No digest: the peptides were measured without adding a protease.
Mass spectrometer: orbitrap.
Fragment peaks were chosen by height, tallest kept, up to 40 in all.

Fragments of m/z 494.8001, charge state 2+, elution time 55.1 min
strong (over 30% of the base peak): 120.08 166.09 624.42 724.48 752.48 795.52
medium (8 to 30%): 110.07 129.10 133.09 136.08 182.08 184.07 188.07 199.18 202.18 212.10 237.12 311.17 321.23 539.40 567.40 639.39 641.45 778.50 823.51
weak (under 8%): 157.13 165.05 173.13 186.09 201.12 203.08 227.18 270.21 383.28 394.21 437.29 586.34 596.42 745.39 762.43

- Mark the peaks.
  166.09: y1 +F
237.12: y2 +A
762.43: y7
227.18: b2 +II
383.28: b3 +R
567.40: b5 +AL
624.42: b6 +G
752.48: b7 +Q
823.51: b8 +A
745.39: y7-NH3
437.29: b4-NH3
199.18: a2
539.40: a5
596.42: a6
724.48: a7
795.52: a8
186.09: internal GQ
120.08: F immonium

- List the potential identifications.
  IIRALGQAF - 99%

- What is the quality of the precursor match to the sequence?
  Calculation gives m/z 494.8006, hence an error of -0.9 ppm.